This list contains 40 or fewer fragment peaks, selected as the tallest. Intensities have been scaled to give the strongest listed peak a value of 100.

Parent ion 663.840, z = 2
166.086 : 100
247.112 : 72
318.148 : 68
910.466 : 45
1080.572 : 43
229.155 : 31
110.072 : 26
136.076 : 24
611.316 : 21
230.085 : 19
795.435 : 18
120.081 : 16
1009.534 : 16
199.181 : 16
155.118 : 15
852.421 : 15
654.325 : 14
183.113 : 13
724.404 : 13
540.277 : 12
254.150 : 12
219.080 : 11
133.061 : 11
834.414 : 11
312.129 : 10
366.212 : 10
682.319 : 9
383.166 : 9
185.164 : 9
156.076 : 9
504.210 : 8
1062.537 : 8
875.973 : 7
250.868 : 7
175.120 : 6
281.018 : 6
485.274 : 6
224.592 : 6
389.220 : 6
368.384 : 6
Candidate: VM[Oxidation]AVDALASSHPL
Certainty: 0.99
Mods: oxidation on M2
Theoretical neutral mass: 1325.6649 Da
Intensity explained: 57%
Bond coverage: 9 of 12
From protein: Aminopeptidase N (ANPEP, P15144)
Position in protein: 443-455
Neutral mass: 1325.665 Da
Termini: one end was not made by the enzyme
Order taken from the database: V1-M2, P12-L13
Explained peaks: 110.072 H immonium, 183.113 b2-CH4SO, 219.080 internal M[Oxidation]A, 229.155 y2, 247.112 b2, 254.150 b3-CH4SO, 312.129 internal SSH, 318.148 b3, 366.212 y3, 383.166 internal ASSH, 389.220 y8-H2O^2+, 540.277 y5, 611.316 y6, 724.404 y7, 795.435 y8, 910.466 y9, 1009.534 y10, 1080.572 y11

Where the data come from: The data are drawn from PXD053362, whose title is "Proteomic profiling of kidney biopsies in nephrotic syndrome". Organism(s): Homo sapiens. The sample: material: laser-microdissected kidney biopsy tissue (FFPE); clinical group: idiopathic nephrotic syndrome. The protease used was trypsin. Mass spectrometer Orbitrap Exploris 480, fragmentation HCD.